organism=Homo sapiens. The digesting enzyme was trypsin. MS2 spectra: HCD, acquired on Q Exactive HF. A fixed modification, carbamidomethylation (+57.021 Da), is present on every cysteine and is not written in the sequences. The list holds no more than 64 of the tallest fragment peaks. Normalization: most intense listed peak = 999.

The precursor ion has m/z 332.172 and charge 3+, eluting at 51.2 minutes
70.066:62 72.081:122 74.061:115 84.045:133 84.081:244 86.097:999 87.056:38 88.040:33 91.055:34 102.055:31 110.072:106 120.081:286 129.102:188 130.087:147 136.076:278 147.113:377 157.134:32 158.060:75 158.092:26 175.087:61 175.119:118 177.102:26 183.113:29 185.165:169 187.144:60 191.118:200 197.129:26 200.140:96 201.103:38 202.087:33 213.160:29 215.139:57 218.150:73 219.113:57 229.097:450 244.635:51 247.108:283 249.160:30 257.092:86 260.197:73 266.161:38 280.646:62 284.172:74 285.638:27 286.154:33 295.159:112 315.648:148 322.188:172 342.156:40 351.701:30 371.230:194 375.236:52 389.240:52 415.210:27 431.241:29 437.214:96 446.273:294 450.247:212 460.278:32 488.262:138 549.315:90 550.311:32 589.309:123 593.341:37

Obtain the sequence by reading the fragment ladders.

The neutral mass of the precursor (m/z 332.172, 3+) is 993.494 Da.

y series, C-terminal end first, starting from the mass of water plus a proton (19.018):
y1 147.113: +128.095 = K
y2 284.172: +137.059 = H
y3 431.241: +147.069 = F
y4 488.262: +57.021 = G
y5 589.309: +101.047 = T
Step from the final y ion to the whole peptide (MH+): 405.19 = residues left unassigned

Together the steps give {405.19}TGFHK, with each open stretch written as its mass.

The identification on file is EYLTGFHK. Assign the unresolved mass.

The gap of 405.19 is EYL, calculated 405.190.
The whole peptide comes to 993.492 Da, against 993.494 measured.

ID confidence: 0.99
Peaks accounted for: 147.113: y1 | 74.061: y1(2+) | 284.172: y2 | 431.241: y3 | 488.262: y4 | 244.635: y4(2+) | 589.309: y5 | 295.159: y5(2+) | 351.701: y6(2+) | 129.102: y1-18 | 130.087: y1-17 | 266.161: y2-18 | 286.154: y5-18(2+) | 102.055: a1 | 342.156: int GFH | 84.045: Imm-E-18 | 84.081: Imm-K-17 | 86.097: Imm-L/I | 110.072: Imm-H | 120.081: Imm-F | 136.076: Imm-Y